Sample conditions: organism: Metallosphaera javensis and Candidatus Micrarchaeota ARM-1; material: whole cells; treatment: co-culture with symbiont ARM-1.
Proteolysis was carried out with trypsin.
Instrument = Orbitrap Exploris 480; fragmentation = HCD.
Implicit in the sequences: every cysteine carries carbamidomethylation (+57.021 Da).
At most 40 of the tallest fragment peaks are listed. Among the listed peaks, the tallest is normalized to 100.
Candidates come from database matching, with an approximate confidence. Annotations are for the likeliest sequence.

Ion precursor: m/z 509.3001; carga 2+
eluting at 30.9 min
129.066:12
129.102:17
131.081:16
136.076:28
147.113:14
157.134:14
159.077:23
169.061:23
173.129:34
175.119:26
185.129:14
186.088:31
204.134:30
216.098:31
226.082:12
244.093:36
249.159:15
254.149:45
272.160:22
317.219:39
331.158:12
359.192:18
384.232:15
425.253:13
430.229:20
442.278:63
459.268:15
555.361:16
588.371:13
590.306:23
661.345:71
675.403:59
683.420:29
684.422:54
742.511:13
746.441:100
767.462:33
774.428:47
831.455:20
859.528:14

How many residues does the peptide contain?
11 residues.

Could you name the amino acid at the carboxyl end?
K, that is, lysine.

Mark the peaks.
- y1, 147.113
- y2, 204.134
- y3, 317.219
- y6, 588.371
- y7, 675.403
- y8, 746.441
- y9, 859.528
- b2, 159.077
- b3, 272.160
- b5, 430.229
- y1-H2O, 129.102
- b3-H2O, 254.149
- a2, 131.081
- internal-SIAS, 359.192

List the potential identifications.
ASIASTAVIGK (firm)

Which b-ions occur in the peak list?
b2, b3 and b5.

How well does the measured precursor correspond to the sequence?
The calculated m/z comes out at 509.3006, for an error of -0.9 ppm.

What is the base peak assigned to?
The ion observed at m/z 746.441 is y8. It represents the last 8 residues (ASTAVIGK), charge 1+.

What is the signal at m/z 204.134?
The annotation at m/z 204.134 is y2, which stands for the last 2 residues (GK), charge 1+.